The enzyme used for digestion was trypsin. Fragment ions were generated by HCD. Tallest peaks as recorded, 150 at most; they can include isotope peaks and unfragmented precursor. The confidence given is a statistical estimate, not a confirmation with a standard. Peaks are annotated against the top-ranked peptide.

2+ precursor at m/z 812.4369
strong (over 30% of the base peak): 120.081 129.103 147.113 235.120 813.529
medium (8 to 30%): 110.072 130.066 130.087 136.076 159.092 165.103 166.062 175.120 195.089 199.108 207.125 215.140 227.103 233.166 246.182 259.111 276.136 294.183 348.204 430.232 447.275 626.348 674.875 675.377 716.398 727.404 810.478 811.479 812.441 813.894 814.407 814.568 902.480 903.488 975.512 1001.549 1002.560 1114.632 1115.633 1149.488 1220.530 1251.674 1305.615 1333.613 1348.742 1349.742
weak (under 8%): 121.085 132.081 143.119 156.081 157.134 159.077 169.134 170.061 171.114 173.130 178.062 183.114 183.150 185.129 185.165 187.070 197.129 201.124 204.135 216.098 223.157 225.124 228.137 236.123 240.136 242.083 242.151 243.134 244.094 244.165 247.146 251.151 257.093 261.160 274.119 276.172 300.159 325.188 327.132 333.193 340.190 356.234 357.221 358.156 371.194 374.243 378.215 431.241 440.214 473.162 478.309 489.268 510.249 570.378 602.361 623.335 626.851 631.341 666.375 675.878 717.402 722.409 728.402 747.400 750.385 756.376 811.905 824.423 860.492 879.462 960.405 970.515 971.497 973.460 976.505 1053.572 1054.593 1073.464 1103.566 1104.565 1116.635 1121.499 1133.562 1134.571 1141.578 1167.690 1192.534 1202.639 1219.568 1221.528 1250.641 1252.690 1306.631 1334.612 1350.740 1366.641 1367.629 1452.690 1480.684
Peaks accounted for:
147.113	y1
246.182	y2
374.243	y3
489.268	y4
602.361	y5
716.398	y6
902.480	y7
1001.549	y8
1114.632	y9
626.348	y10++
1348.742	y11
674.875	y11++
276.136	b2
510.249	b4
623.335	b5
722.409	b6
1250.641	b10
129.103	y1-H2O
130.087	y1-NH3
356.234	y3-H2O
259.111	b2-NH3
812.441	precursor++
348.204	int. PHL
447.275	int. PHLV
747.400	int. PHLVWN
110.072	immonium H
120.081	immonium F
159.092	immonium W
121.085	immonium F isotope
626.851	y10++ isotope
675.377	y11++ isotope
675.878	y11++ 2nd isotope
717.402	y6 isotope
903.488	y7 isotope
1002.560	y8 isotope
1115.633	y9 isotope
1116.635	y9 2nd isotope
1349.742	y11 isotope
1350.740	y11 2nd isotope
ID: FQPHLVWNLDQVK
Match confidence: 0.99
Calculated mass: 1622.8569 Da | Precursor mass error: +1.4 ppm | Explained intensity: 41% | Bond coverage: 11 of 12 | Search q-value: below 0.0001 | Neutral mass: 1622.859 Da